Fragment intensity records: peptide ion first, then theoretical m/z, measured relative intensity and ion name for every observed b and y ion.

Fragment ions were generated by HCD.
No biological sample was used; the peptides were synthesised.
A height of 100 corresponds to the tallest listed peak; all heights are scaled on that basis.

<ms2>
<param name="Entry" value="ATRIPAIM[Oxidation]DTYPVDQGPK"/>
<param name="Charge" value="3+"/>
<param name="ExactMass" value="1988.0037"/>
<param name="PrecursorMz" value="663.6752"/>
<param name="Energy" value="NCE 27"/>
<masses>147.113 173.092 244.166 301.187 305.687 329.193 362.229 370.701 429.246 435.747 442.277 452.232 493.260 539.330 543.784 544.273 560.269 610.367 625.316 633.787 643.341 690.329 723.451 740.394 774.374 870.487 903.457 908.967 985.514 1004.505 1086.561 1119.532 1249.625 1266.567</masses>
<heights>1 1 2 3 1 2 3 26 7 13 7 6 5 1 23 13 2 12 4 2 5 1 26 100 1 6 19 1 4 4 9 11 7 1</heights>
<ion>"y1+" "b2+" "y2+" "y3+" "b6++" "b3+" "b7++" "y7++" "y4+" "b8++" "b4+" "y8++" "b9++" "b5+" "b10++" "y5+" "y10++" "b6+" "b11++" "y11++" "y6+" "y12++" "b7+" "y7+" "y14++" "b8+" "y8+" "y16++" "b9+" "y9+" "b10+" "y10+" "b11+" "y11+"</ion>
</ms2>

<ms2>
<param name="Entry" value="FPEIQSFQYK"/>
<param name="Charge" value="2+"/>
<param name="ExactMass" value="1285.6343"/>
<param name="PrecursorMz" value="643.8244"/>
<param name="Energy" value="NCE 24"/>
<masses>147.113 245.128 310.176 374.171 400.701 438.235 457.243 487.255 521.764 570.290 585.303 615.314 672.335 702.346 800.394 849.414 913.478 977.473 1042.520 1139.573</masses>
<heights>4 13 8 15 1 3 1 9 1 100 4 5 16 2 23 2 18 4 23 6</heights>
<ion>"y1+" "b2+" "y2+" "b3+" "y6++" "y3+" "y7++" "b4+" "y8++" "y9++" "y4+" "b5+" "y5+" "b6+" "y6+" "b7+" "y7+" "b8+" "y8+" "y9+"</ion>
</ms2>

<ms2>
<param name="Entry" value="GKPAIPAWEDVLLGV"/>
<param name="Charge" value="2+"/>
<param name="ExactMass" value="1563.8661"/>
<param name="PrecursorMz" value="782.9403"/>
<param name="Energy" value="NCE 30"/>
<masses>118.086 175.108 186.124 288.192 354.214 401.276 467.298 533.272 582.806 635.388 639.348 695.890 821.467 950.509 1065.536 1098.583 1164.605 1277.689 1390.773 1447.794</masses>
<heights>13 41 42 47 11 11 100 13 27 6 23 7 8 8 27 16 55 87 10 5</heights>
<ion>"y1+" "y2+" "b2+" "y3+" "b4+" "y4+" "b5+" "b10++" "b11++" "b7+" "b12++" "b13++" "b8+" "b9+" "b10+" "y10+" "b11+" "b12+" "b13+" "b14+"</ion>
</ms2>